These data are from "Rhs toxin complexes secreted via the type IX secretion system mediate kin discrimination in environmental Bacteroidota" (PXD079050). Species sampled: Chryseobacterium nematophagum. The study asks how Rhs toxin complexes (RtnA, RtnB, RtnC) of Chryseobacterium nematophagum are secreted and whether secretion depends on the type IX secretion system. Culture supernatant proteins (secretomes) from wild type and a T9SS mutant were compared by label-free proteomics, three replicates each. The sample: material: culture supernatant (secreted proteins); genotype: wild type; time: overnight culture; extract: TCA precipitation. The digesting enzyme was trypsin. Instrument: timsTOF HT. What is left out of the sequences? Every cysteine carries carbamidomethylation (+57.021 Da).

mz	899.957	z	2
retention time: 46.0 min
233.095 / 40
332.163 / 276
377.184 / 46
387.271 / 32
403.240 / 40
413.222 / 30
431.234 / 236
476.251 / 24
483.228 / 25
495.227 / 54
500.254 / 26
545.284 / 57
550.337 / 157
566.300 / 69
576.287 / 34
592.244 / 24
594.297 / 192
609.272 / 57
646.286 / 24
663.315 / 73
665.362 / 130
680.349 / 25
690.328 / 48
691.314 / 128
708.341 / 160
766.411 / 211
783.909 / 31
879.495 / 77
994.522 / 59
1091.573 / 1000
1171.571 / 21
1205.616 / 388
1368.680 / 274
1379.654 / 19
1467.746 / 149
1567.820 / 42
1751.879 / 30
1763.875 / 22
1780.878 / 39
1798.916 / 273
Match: TMVVYNPDITN(+0.98)YIVR (prob. 0.99)
Mods: deamidation on N11
Formula: C81H127N19O25S
Calculated mass: 1797.8971 Da
Matched intensity: 88%
Cleavages seen: 11 of 14
Measured neutral mass: 1797.899 Da
Residues whose order the peaks leave open: T1-M2, I13-R15
Fragment annotation:
233.095 / 40 "b2+"
332.163 / 276 "b3+"
377.184 / 46 "internal-VYN"
387.271 / 32 "y3+"
403.240 / 40 "a4+"
413.222 / 30 "b4-H2O+"
431.234 / 236 "b4+"
476.251 / 24 "internal-VVYN"
483.228 / 25 "none"
495.227 / 54 "none"
500.254 / 26 "none"
545.284 / 57 "none"
550.337 / 157 "y4+"
566.300 / 69 "a5+"
576.287 / 34 "b5-H2O+"
592.244 / 24 "none"
594.297 / 192 "b5+"
609.272 / 57 "none"
646.286 / 24 "none"
663.315 / 73 "none"
665.362 / 130 "y5+"
680.349 / 25 "none"
690.328 / 48 "b6-H2O+"
691.314 / 128 "b6-NH3+"
708.341 / 160 "b6+"
766.411 / 211 "y6+"
783.909 / 31 "y13++"
879.495 / 77 "y7+"
994.522 / 59 "y8+"
1091.573 / 1000 "y9+"
1171.571 / 21 "none"
1205.616 / 388 "y10+"
1368.680 / 274 "y11+"
1379.654 / 19 "none"
1467.746 / 149 "y12+"
1567.820 / 42 "none"
1751.879 / 30 "none"
1763.875 / 22 "none"
1780.878 / 39 "none"
1798.916 / 273 "precursor+"